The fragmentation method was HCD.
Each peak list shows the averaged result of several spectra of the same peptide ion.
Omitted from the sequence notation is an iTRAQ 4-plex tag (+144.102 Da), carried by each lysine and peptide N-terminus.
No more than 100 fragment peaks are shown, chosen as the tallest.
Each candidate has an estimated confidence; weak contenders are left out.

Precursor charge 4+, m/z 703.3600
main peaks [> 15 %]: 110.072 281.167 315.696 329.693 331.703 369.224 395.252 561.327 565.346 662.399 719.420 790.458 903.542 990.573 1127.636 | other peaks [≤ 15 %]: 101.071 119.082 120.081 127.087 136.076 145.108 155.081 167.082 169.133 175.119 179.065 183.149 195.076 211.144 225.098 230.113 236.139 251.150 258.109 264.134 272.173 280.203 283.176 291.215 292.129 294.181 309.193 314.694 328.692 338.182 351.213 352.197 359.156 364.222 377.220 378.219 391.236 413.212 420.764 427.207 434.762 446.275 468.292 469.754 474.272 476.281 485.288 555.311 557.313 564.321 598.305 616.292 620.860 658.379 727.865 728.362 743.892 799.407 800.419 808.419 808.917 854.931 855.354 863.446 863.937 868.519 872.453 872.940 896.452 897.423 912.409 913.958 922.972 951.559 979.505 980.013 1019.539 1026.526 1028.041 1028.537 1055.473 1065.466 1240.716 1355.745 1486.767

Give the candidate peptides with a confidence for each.
1) HLPS(ph)PPLTQEMDLHSIAGPPVPPR - near certain

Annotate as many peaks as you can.
y1 175.12, y2 272.17, y3 369.22, y4 468.29, y5 565.35, y5++ 283.18, y6 662.40, y6++ 331.70, y7 719.42, y8 790.46, y9 903.54, y10 990.57, y11 1127.64, y11++ 564.32, y12 1240.72, y12++ 620.86, y13 1355.75, y14 1486.77, y14++ 743.89, y15++ 808.42, y16++ 872.45, y17++ 922.97, y18++ 979.51, y19++ 1028.04, b2 395.25, b6++ 427.21, b9++ 598.31, y3-H2O 351.21, y3-NH3 352.20, y11-H2O++ 555.31, y15-H2O++ 799.41, y16-H2O++ 863.45, y16-NH3++ 863.94, y17-H2O++ 913.96, b4-H3PO4 561.33, b4-H3PO4++ 281.17, b5-H3PO4 658.38, b5-H3PO4++ 329.69, b6-H3PO4++ 378.22, b7-H3PO4 868.52, b7-H3PO4++ 434.76, b8-H3PO4++ 485.29, internal-GP-CO 127.09, internal-GP 155.08, internal-LP-CO 183.15, internal-LP 211.14, internal-HS 225.10, internal-TQ 230.11, internal-LH 251.15, internal-QE 258.11, internal-PPV 294.18, internal-LHS 338.18, internal-TQE 359.16, internal-PPVP 391.24, imm(Q) 101.07, imm(H) 110.07, whole tag 145.11, y15++ isotope 808.92, y16++ isotope 872.94, y18++ isotope 980.01, y19++ isotope 1028.54

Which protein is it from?
Son of sevenless homolog 1 (Sos1, Q62245), residues 1258 to 1281.

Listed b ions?
b2, b6 and b9.

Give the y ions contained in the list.
y1, y2, y3, y4, y5, y6, y7, y8, y9, y10, y11, y12, y13, y14, y15, y16, y17, y18 and y19.